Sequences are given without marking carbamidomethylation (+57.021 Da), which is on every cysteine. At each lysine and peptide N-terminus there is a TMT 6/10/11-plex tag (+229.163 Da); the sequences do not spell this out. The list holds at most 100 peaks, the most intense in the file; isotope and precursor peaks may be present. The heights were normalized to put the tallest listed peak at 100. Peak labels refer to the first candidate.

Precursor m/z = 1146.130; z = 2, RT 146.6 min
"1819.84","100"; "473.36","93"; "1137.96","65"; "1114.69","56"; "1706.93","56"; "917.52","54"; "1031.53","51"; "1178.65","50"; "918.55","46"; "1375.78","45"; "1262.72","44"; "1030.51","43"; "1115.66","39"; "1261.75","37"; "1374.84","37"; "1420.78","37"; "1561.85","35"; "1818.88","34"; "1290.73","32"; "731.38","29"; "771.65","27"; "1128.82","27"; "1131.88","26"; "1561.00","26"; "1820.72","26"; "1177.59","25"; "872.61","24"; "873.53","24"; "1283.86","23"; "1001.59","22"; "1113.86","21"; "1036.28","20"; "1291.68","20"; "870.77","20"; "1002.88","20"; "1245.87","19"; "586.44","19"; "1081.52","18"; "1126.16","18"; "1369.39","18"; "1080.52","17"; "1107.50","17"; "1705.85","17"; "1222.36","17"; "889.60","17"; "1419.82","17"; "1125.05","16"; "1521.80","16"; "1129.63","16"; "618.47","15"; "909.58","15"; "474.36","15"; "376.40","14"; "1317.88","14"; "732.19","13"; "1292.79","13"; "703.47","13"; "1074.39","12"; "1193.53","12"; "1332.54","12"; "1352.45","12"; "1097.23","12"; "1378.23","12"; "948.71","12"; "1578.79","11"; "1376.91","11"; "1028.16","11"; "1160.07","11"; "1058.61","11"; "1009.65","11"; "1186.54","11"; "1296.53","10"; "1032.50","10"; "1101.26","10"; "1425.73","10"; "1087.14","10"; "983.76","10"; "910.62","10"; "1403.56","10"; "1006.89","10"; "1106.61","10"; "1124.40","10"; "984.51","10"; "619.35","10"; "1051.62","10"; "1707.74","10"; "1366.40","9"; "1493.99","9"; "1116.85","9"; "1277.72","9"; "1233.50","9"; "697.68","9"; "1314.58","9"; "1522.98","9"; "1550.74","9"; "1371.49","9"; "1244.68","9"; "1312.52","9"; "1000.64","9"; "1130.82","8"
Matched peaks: 473.36 y2 | 1137.96 parent-NH3++ | 1114.69 y8 | 917.52 b5 | 1030.51 b6 | 1115.66 y8 isotope | 1261.75 y9 | 1374.84 y10 | 1818.88 b13 | 1290.73 b8 | 731.38 b4 | 771.65 y5 | 1561.00 y11 | 1177.59 b7 | 872.61 y6 | 1001.59 y7 | 1291.68 b8 isotope | 586.44 y3 | 1705.85 b12 | 1419.82 b9 | 474.36 y2 isotope | 376.40 y1 | 732.19 b4 isotope | 703.47 a4
Candidate sequences:
  CNNLWLFLETGQLPK	high
Molecular formula: C100[13C]8H169N23[15N]2O27S
Calculated monoisotopic mass: 2290.2550 Da
Share of listed intensity explained: 36%
Backbone bonds with an ion: 10 of 14
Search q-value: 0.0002
Protein: Transmembrane protein 141 (TMEM141, Q96I45)
Precursor neutral mass: 2290.245 Da
Residues the ladder does not order: C1-L4, G11-Q12

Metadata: organism=Homo sapiens. The protease used was trypsin. Instrument = Orbitrap Fusion Lumos; fragmentation = CID. Fragment masses are of low resolution, good to about 0.5 m/z.